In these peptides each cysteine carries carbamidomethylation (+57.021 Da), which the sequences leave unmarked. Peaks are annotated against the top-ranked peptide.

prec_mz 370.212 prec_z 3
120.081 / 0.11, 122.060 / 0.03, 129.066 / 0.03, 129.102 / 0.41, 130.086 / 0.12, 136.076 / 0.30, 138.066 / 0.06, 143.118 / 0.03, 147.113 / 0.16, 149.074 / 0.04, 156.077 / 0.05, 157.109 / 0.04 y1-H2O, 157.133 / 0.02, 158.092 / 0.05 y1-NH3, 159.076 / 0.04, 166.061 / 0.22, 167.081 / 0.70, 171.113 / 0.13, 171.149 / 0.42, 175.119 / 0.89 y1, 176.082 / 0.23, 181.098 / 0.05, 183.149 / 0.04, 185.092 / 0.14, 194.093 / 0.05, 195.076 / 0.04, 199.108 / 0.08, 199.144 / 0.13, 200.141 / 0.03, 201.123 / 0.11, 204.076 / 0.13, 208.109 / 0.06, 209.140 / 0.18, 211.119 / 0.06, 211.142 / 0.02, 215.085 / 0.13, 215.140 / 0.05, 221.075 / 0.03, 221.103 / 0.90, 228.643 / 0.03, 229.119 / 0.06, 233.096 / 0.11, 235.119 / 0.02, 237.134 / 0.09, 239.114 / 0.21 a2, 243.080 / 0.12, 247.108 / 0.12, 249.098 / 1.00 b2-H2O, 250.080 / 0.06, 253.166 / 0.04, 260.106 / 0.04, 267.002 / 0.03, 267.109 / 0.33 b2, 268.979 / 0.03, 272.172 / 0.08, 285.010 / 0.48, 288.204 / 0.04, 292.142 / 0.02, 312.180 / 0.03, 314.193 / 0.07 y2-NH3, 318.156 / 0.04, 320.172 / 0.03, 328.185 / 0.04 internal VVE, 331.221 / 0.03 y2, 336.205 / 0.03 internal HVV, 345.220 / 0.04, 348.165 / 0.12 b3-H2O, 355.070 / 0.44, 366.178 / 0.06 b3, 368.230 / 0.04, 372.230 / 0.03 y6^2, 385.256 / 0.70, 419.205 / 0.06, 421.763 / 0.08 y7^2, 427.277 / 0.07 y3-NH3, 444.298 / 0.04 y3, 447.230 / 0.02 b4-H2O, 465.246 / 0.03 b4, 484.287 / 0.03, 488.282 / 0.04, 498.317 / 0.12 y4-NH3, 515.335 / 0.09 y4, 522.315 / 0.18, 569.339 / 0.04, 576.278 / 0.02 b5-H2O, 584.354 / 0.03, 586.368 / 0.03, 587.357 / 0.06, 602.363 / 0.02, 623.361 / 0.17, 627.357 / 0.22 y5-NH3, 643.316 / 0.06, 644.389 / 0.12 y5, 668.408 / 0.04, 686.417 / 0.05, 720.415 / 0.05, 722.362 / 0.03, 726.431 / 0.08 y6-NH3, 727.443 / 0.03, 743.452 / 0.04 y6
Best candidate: EHVVEALRR (confidence 99%)
PTMs: none
Molecular formula: C47H81N17O14
Calculated mass: 1107.6149 Da
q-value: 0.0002
Source protein: Large ribosomal subunit protein uL16 (RPL10, Q08200)
Measured neutral mass: 1107.614 Da
Residues the ladder does not order: E1-H2

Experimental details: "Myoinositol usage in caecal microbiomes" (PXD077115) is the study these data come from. The specimen is from Gallus gallus. The sample: material: enrichment culture cell pellet from caecal digesta; treatment: 13C-labelled myo-inositol, 1 mM; dose: 1 mM; time: 8 hour incubation; medium: anaerobic minimal medium, 39 °C. Enzymatic digestion was performed using trypsin. MS2 spectra: HCD, acquired on Q Exactive HF.